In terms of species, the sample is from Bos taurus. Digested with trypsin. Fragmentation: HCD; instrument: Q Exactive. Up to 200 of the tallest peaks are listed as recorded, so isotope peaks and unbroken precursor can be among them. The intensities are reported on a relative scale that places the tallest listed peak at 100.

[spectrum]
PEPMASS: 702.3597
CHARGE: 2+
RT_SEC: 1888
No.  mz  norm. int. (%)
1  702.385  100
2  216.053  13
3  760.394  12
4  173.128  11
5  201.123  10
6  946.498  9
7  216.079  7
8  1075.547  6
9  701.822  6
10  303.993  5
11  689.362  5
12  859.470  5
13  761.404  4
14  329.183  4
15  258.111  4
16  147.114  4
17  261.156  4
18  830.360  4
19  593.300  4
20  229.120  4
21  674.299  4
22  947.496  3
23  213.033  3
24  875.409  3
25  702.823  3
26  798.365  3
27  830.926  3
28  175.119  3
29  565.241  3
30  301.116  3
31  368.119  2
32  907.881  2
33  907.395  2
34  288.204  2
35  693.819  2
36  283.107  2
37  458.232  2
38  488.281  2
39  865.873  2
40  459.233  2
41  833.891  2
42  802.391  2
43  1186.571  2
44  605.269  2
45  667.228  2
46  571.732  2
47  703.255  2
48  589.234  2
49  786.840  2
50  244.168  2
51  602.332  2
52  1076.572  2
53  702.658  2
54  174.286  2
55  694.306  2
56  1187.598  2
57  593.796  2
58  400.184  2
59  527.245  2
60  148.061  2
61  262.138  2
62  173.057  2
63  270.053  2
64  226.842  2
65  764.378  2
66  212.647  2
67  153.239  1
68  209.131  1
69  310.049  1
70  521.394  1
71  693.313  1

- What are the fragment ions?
  147.114 y1; 261.156 y2; 488.281 y4; 602.332 y5; 689.362 y6; 760.394 y7; 859.470 y8; 946.498 y9; 1075.547 y10; 201.123 b2; 329.183 b3; 458.232 b4; 802.391 b8; 1186.571 y11-NH3; 593.300 y11-H2O^2; 527.245 b5-H2O; 173.128 a2; 258.111 QE internal; 593.796 y11-H2O^2 M+1; 761.404 y7 M+1; 947.496 y9 M+1

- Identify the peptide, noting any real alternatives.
  SLQESVASNNINK
Estimated probability: 0.99

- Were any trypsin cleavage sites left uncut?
  No missed cleavages.

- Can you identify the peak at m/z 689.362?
  Peak m/z 689.362 -> y6: the last 6 residues (SNNINK), charge 1+.